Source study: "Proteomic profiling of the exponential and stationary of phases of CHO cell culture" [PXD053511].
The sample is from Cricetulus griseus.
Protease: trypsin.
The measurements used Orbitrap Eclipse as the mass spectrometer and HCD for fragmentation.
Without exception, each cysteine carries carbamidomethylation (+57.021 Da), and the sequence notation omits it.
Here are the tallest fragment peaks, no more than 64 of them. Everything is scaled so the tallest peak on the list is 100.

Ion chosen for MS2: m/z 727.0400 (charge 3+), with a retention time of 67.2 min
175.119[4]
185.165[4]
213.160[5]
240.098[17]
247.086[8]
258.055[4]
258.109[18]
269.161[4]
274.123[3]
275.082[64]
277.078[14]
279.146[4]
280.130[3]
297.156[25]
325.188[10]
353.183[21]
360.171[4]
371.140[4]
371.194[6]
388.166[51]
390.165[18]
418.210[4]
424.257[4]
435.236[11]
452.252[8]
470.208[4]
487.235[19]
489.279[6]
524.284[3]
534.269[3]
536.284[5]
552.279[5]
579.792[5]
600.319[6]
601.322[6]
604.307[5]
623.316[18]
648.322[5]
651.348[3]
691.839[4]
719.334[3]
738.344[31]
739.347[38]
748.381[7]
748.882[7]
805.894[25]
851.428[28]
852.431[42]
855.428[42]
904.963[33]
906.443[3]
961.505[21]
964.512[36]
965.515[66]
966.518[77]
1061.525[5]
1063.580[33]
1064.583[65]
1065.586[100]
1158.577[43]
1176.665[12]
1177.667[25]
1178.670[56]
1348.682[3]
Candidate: EQIVVDLSHPGVSVDDQVSR (very high)
Modified residues: none
Elemental formula: C92H151N27O34
Calculated monoisotopic mass: 2178.0917 Da
Error: +3.0 ppm
Backbone bonds with an ion: 13 of 19
Protein's organism: Cricetulus griseus
Measured neutral mass: 2178.098 Da
Order not shown by the fragments: E1-Q2, G11-V14, Q17-S19
Fragment annotation:
175.119[4] = y1
185.165[4] = ?
213.160[5] = ?
240.098[17] = b2-18
247.086[8] = ?
258.055[4] = ?
258.109[18] = b2
269.161[4] = ?
274.123[3] = ?
275.082[64] = ?
277.078[14] = ?
279.146[4] = ?
280.130[3] = ?
297.156[25] = ?
325.188[10] = ?
353.183[21] = b3-18
360.171[4] = y6(2+)
371.140[4] = ?
371.194[6] = b3
388.166[51] = ?
390.165[18] = ?
418.210[4] = ?
424.257[4] = ?
435.236[11] = LSHP internal
452.252[8] = b4-18
470.208[4] = ?
487.235[19] = ?
489.279[6] = y4
524.284[3] = ?
534.269[3] = ?
536.284[5] = ?
552.279[5] = ?
579.792[5] = y11(2+)
600.319[6] = ?
601.322[6] = ?
604.307[5] = y5
623.316[18] = ?
648.322[5] = y12(2+)
651.348[3] = ?
691.839[4] = y13(2+)
719.334[3] = y6
738.344[31] = ?
739.347[38] = ?
748.381[7] = y14(2+)
748.882[7] = y14(2+) M+1
805.894[25] = y15(2+)
851.428[28] = ?
852.431[42] = ?
855.428[42] = y16(2+)
904.963[33] = y17(2+)
906.443[3] = ?
961.505[21] = y18(2+)
964.512[36] = ?
965.515[66] = ?
966.518[77] = ?
1061.525[5] = y10
1063.580[33] = ?
1064.583[65] = ?
1065.586[100] = ?
1158.577[43] = y11
1176.665[12] = ?
1177.667[25] = ?
1178.670[56] = ?
1348.682[3] = ?